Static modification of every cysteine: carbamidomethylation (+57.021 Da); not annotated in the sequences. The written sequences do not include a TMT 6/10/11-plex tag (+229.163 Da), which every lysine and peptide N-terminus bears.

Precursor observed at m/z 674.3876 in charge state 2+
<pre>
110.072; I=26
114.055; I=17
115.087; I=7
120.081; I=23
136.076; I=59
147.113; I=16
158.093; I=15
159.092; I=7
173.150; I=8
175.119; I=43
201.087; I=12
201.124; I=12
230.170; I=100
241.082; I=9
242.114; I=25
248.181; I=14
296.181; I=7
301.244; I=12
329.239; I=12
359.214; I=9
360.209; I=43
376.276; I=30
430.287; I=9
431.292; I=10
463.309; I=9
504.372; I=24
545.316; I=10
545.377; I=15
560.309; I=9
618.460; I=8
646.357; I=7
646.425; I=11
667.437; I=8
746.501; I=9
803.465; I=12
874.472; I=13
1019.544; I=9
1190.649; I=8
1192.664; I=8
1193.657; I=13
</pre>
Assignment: VTDVTEVVTR (99%)
PTMs: only the fixed ones
Elemental formula: C55[13C]4H103N14[15N]O20
Monoisotopic mass: 1346.7608 Da
Bond coverage: 5 of 9
Measured neutral mass: 1346.761 Da
Residues whose order the peaks leave open: V4-E6, V7-T9
Identified fragments: y1-NH3 (158.093) | y1 (175.119) | intact tag (230.170) | a1 (301.244) | b1 (329.239) | b2 (430.287) | b3 (545.316) | y7 (803.465) | b6 (874.472) | y9 (1019.544)

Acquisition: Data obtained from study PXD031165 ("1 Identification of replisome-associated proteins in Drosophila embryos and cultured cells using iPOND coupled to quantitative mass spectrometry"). The origin of the sample is Drosophila melanogaster. Sample conditions: extract: iPOND streptavidin pull-down of EdU-labelled nascent chromatin; multiplexed conditions: EdU pulse and thymidine chase replicates. Digestion protease: trypsin. Fragmentation by HCD.